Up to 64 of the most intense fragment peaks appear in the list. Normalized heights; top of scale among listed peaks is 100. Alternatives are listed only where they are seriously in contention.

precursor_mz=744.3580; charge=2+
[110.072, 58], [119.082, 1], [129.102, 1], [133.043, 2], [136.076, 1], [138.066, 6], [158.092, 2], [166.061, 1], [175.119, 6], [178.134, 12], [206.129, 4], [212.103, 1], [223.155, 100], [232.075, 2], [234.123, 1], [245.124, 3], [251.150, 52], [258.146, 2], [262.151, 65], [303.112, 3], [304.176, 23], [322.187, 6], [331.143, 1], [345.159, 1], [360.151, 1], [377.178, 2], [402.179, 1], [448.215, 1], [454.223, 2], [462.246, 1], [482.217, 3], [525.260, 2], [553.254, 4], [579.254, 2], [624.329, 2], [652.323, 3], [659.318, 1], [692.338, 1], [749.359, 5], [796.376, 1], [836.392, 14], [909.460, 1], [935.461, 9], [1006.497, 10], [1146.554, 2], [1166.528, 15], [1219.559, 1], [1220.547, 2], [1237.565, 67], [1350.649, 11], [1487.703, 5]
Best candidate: HIAC(+57.02)AVSGLMADSR
Probability correct: 0.99
Other contenders: -
Modified residues: carbamidomethylation on C4
Theoretical neutral mass: 1486.7021 Da
Matched intensity: 94%
Precursor neutral mass: 1486.701 Da
Fragment ions: 175.12 = y1 +R; 262.15 = y2 +S; 377.18 = y3 +D; 448.22 = y4 +A; 579.25 = y5 +M; 692.34 = y6 +L; 749.36 = y7 +G; 836.39 = y8 +S; 935.46 = y9 +V; 1006.50 = y10 +A; 1166.53 = y11 +C(+57.02); 1237.57 = y12 +A; 1350.65 = y13 +I; 251.15 = b2 +HI; 322.19 = b3 +A; 482.22 = b4 +C(+57.02); 553.25 = b5 +A; 652.32 = b6 +V; 796.38 = b8 +SG; 909.46 = b9 +L; 158.09 = y1-NH3; 245.12 = y2-NH3; 360.15 = y3-NH3; 1219.56 = y12-H2O; 1220.55 = y12-NH3; 304.18 = b3-H2O; 223.16 = a2; 454.22 = a4; 525.26 = a5; 624.33 = a6; 1487.70 = prec; 232.08 = internal AC(+57.02); 258.15 = internal AVS; 303.11 = internal AC(+57.02)A; 331.14 = internal C(+57.02)AV; 345.16 = internal IAC(+57.02); 402.18 = internal AC(+57.02)AV; 110.07 = imm. H; 133.04 = imm. C(cam)

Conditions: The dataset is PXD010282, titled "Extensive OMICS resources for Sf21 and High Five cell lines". Species listed for the study: Spodoptera frugiperda and Trichoplusia ni. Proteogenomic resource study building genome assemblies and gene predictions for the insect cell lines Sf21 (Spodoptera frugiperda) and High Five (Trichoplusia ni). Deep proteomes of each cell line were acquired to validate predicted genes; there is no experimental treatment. Conditions of this sample: strain: Sf21; material: cells; extract: tryptic peptides, high pH reversed-phase prefractionated; method: MaxQuant Andromeda peak list, HCD FTMS. Digestion of the proteins employed trypsin. Peaks come from MaxQuant's processed lists, in which most multiply charged fragments are given as 1+.